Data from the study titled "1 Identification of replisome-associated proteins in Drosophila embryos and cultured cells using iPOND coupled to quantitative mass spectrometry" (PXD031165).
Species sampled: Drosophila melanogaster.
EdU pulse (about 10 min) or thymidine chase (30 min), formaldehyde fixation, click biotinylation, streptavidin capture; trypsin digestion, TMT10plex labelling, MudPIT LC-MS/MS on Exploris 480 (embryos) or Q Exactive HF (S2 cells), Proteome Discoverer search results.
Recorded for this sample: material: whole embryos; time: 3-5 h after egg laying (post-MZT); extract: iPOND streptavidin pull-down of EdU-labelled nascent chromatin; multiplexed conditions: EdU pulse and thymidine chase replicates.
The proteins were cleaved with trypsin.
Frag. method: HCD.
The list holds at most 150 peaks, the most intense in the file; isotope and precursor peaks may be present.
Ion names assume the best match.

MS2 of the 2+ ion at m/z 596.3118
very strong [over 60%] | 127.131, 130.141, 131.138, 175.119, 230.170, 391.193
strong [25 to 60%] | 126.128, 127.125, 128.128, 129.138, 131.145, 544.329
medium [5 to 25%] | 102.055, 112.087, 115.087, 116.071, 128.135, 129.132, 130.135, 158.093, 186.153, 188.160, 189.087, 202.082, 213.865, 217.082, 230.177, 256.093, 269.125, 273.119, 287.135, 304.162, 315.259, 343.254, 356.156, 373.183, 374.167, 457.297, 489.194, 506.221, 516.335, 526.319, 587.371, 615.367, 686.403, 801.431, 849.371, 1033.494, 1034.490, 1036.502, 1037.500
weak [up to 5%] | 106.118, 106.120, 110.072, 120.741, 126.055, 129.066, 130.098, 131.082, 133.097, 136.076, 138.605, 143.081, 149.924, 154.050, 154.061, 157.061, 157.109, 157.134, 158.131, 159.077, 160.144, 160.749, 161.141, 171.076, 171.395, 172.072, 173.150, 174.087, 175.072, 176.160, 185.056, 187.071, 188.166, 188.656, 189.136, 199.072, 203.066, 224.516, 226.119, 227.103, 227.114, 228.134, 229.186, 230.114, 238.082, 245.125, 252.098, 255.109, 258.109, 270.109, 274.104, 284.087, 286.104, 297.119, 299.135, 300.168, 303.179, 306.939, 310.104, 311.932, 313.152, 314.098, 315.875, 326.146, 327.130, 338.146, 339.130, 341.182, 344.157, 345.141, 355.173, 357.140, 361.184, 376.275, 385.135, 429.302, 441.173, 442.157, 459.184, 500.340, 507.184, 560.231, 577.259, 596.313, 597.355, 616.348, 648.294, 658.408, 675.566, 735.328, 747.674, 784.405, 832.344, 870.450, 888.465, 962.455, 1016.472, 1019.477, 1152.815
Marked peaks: 175.119 y1, 304.162 y2, 391.193 y3, 506.221 y4, 577.259 y5, 648.294 y6, 735.328 y7, 849.371 y8, 343.254 b1, 457.297 b2, 544.329 b3, 615.367 b4, 686.403 b5, 801.431 b6, 888.465 b7, 157.109 y1-H2O, 158.093 y1-NH3, 287.135 y2-NH3, 373.183 y3-H2O, 374.167 y3-NH3, 489.194 y4-NH3, 560.231 y5-NH3, 832.344 y8-NH3, 526.319 b3-H2O, 784.405 b6-NH3, 870.450 b7-H2O, 315.259 a1, 429.302 a2, 516.335 a3, 587.371 a4, 658.408 a5, 596.313 prec²⁺, 115.087 internal AA-CO, 131.082 internal SA-CO, 143.081 internal AA, 159.077 internal SA, 174.087 internal NS-CO, 175.072 internal DS-CO, 185.056 internal DS-H2O, 187.071 internal AD, 189.087 internal SE-CO, 199.072 internal SE-H2O, 202.082 internal NS, 203.066 internal DS, 217.082 internal SE, 230.114 internal SAA, 255.109 internal NSA-H2O, 256.093 internal ADS-H2O, 258.109 internal AAD, 273.119 internal NSA, 274.104 internal ADS, 344.157 internal NSAA, 345.141 internal SAAD, 102.055 immonium E, 112.087 immonium R-NH3, 230.170 whole tag, 126.128 reporter ion, 127.125 reporter ion, 127.131 reporter ion, 128.128 reporter ion, 128.135 reporter ion, 129.132 reporter ion, 129.138 reporter ion, 130.135 reporter ion, 130.141 reporter ion, 131.138 reporter ion, 131.145 reporter ion
First choice: (tmt)-INSAADSER
Certainty: 99%
PTMs: a TMT 6/10/11-plex tag on the N-terminus
Calculated monoisotopic mass: 1190.6094 Da
Precursor error: -0.3 ppm
Intensity explained: 81%
Bond coverage: 8 of 8
Protein: Replication protein A 70 kDa DNA-binding subunit (RPA1, Q24492)
Protein positions: 33-41
Precursor neutral mass: 1190.609 Da